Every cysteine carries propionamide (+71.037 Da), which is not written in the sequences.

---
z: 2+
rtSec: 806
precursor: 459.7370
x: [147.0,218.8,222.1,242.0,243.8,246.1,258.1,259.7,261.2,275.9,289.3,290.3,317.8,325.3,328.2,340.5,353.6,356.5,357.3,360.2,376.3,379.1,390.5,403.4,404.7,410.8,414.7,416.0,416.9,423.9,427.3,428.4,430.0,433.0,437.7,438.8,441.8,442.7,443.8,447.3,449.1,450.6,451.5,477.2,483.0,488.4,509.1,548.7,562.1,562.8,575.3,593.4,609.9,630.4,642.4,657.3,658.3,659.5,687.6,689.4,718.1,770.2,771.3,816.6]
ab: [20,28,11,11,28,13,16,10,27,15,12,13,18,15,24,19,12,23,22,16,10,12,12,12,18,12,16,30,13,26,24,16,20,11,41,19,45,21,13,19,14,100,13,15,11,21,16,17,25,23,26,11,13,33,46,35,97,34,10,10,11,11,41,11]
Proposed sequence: DGALVSSGGR (85%)
Molecular formula: C36H63N13O15; Theoretical neutral mass: 917.4567 Da; Error: +3.0 ppm; Share of listed intensity explained: 11%; Bonds covered: 2 of 9; From protein: Phosphoribosylamine--glycine ligase (purD, A0ABQ0EBW4); Protein positions: 372-381; Species: Desulfovibrio falkowii; Precursor neutral mass: 917.459 Da
Fragment assignments: y3 (289.3); y4 (376.3); prec-H2O^2 (450.6); b7 (630.4)

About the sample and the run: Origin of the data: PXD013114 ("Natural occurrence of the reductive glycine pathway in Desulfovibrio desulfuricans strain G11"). Biological source: Desulfovibrio falkowii. Experimental condition: strain: G11 (DSM 7057); material: cells; medium: heterotrophic (acetate/H2/CO2/sulphate); time: late exponential phase. Enzymatic digestion was performed using trypsin. Acquisition details: instrument LTQ Orbitrap, fragmentation CID. Fragments were measured at unit resolution, so match them within 0.5 m/z.